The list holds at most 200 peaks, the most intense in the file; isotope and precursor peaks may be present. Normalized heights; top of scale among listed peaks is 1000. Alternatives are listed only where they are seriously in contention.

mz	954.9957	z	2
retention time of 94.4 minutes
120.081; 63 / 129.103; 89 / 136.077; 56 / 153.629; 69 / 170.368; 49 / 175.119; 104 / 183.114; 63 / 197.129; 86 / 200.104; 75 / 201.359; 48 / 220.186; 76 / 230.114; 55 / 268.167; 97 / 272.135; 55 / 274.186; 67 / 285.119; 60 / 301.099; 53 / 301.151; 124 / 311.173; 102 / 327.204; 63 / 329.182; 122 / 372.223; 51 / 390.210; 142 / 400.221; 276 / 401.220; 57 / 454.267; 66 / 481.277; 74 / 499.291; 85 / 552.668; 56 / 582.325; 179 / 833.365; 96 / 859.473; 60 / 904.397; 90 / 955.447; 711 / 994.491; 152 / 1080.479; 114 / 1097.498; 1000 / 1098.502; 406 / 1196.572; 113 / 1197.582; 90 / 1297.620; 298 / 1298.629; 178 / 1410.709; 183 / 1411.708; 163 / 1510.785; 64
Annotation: 175.119 y1 +R, 390.210 y3 +SQ, 1097.498 y9, 1196.572 y10 +V, 1297.620 y11 +T, 1410.709 y12 +I, 329.182 b3 +VTQ, 400.221 b4 +A, 499.291 b5 +V, 1080.479 y9-NH3, 183.114 b2-H2O, 311.173 b3-H2O, 481.277 b5-H2O, 372.223 a4, 197.129 int VP, 200.104 int QA, 230.114 int TQ, 268.167 int VPA, 301.151 int TQA, 120.081 F immonium, 136.077 Y immonium, 401.220 b4+i, 1098.502 y9+i, 1197.582 y10+i, 1298.629 y11+i, 1411.708 y12+i
Suggested sequence: VTQAVITVPAYFNDSQR
Estimated confidence: high
PTMs: none
Calculated mass: 1907.9741 Da
Precursor error: +1.4 ppm
Backbone bonds with an ion: 8 of 16
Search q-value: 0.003
Residues whose order the peaks leave open: V1-Q3, P9-D14, S15-Q16

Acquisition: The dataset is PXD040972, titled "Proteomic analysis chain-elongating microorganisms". Sample conditions: organism: Clostridium kluyveri-dominated enrichment culture; material: cell pellet; medium: mineral medium. Enzymatic digestion was performed using trypsin. Peptides were fragmented with HCD and the spectra were recorded on Q Exactive.